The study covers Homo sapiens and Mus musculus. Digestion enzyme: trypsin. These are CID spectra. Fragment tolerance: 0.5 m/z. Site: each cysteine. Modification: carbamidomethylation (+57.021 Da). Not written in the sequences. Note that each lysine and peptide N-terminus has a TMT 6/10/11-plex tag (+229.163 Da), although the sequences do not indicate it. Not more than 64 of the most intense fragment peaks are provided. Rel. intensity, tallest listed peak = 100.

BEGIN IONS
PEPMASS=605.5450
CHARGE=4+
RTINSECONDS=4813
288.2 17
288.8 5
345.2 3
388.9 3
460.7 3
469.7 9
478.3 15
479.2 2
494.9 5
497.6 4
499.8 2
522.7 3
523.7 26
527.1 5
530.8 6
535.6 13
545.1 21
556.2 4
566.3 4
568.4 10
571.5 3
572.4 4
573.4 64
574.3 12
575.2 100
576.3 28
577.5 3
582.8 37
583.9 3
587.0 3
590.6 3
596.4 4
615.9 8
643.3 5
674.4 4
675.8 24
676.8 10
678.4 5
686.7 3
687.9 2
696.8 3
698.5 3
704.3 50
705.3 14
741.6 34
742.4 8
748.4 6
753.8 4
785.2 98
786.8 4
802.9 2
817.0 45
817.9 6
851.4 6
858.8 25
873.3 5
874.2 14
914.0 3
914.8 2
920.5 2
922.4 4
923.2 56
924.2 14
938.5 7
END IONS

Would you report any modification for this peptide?
The answer is no.

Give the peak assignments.
478.3,y4
575.2,y5
288.2,y5 2+
674.4,y6
675.8,y11 2+
741.6,y12 2+
785.2,y13 2+
523.7,y13 3+
858.8,y14 2+
345.2,b1
573.4,b3
704.3,b4
851.4,b5
938.5,b6
469.7,b6 2+
748.4,b10 2+
817.0,b11 2+
873.3,b12 2+
582.8,b12 3+
923.2,b13 2+
479.2,y4 isotope
574.3,b3 isotope
576.3,y5 isotope
705.3,b4 isotope

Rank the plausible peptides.
#1 DIDMFSMCEHHLVPFVGR (99%)

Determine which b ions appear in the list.
b1, b3, b4, b5, b6, b10, b11, b12 and b13.

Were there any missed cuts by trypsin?
No, none.

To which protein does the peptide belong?
GTP cyclohydrolase 1 (Gch1, Q05915, Mus musculus), residues 125 to 142.

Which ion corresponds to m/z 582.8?
The peak at m/z 582.8 belongs to b12 3+, i.e. the first 12 residues (DIDMFSMCEHHL), charge 3+.